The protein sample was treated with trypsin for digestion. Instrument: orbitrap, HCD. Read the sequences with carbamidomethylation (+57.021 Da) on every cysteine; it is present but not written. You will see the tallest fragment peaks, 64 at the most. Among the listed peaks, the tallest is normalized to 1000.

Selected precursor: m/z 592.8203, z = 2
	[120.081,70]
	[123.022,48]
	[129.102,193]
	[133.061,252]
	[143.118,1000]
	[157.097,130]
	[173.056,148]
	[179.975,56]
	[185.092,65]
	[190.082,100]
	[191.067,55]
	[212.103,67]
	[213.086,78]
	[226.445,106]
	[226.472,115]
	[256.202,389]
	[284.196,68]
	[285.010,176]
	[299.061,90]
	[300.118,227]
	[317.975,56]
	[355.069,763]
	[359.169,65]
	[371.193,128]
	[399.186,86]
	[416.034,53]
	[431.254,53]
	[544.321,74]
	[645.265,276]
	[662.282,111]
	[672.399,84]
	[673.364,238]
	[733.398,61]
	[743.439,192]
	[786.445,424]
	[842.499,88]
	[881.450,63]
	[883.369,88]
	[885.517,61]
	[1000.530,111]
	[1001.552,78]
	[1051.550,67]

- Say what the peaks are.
  544.321 is y5+ | 673.364 is y6+ +E | 786.445 is y7+ +I | 885.517 is y8+ +V | 1000.530 is y9+ +D | 185.092 is b2+ +SP | 300.118 is b3+ +D | 399.186 is b4+ +V | 157.097 is a2+ | 371.193 is a4+

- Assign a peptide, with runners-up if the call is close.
  SPDVIEAQVAR (0.90)

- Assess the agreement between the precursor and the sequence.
  The theoretical value, m/z 592.8171, yields a relative error of +5.4 ppm.

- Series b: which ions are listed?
  b2, b3 and b4.

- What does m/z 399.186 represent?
  The signal at m/z 399.186 is annotated b4+: the first 4 residues (SPDV), charge 1+.

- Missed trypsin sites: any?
  Zero.